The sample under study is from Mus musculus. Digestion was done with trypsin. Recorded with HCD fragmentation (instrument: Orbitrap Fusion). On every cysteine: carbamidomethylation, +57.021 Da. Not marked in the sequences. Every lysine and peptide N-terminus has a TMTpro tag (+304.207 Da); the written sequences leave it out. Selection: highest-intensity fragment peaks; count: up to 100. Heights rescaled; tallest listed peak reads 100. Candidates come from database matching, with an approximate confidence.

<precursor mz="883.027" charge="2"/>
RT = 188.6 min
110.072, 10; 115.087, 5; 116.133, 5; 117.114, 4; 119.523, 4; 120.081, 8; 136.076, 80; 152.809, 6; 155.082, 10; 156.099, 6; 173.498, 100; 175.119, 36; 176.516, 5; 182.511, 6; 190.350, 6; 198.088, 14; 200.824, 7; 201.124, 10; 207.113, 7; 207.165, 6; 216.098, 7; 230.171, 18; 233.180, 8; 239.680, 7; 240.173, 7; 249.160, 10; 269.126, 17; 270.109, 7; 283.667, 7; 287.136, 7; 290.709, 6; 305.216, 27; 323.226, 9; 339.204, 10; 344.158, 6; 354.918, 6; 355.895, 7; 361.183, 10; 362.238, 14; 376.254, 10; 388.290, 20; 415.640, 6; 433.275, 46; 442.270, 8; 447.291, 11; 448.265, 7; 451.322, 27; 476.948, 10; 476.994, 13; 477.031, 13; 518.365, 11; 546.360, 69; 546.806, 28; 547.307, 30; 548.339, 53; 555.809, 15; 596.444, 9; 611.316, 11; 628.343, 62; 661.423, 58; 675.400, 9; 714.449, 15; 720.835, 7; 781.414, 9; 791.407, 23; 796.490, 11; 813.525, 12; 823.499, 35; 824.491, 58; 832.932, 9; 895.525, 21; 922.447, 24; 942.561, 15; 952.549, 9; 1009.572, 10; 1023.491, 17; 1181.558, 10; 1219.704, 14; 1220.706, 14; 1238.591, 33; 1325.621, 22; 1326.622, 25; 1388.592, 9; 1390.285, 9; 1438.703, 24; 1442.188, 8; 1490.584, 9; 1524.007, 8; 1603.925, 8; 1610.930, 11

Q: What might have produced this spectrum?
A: GALPAVEPFQK
Confidence: 0.99
Other candidates: none

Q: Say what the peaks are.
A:
* 546.360 = b3
* 433.275 = b2
* 823.499 = y4
* 451.322 = y1
* 305.216 = cleaved tag
* 942.561 = b7
* 714.449 = b5
* 1220.706 = y8 M+1
* 1219.704 = y8
* 362.238 = b1
* 813.525 = b6
* 518.365 = a3
* 952.549 = y5
* 120.081 = imm(F)